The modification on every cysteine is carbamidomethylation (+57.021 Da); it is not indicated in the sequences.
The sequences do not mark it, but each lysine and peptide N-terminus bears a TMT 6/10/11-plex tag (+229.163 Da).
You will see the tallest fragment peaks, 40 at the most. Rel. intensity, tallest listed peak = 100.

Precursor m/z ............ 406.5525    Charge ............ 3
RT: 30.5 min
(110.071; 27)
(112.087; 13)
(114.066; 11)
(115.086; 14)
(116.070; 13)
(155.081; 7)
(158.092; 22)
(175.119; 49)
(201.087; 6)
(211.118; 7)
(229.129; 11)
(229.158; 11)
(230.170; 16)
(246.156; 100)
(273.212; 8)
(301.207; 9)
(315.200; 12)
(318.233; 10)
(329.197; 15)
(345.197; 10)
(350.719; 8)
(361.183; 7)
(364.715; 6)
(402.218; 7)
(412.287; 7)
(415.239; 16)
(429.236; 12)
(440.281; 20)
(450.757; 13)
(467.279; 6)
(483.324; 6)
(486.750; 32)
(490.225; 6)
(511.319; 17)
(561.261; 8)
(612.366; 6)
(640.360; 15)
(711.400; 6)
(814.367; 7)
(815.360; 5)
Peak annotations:
y1 +R: 175.119
y2 +A: 246.156
y3 +D: 361.183
y4 +E: 490.225
y5 +A: 561.261
b1 +A: 301.207
b2^2 +R: 229.158
b4^2 +AE: 329.197
b5^2 +A: 364.715
b6^2 +E: 429.236
b7^2 +D: 486.750
y1-17: 158.092
y2-17: 229.129
b2-17: 440.281
b3-17: 511.319
b4-17: 640.360
b5-17: 711.400
a1: 273.212
internal AE: 201.087
imm. R-17: 112.087
whole tag: 230.170
Candidate: ARAEAEDAR (high, 99%)
Calculated mass: 1216.6363 Da
Explained intensity: 67%
Observed mass: 1216.636 Da

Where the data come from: Source species: Homo sapiens. Experimental condition: strain: MIA PaCa-2; material: cells. Proteins were cut into peptides with trypsin. Note that the instrument was Q Exactive.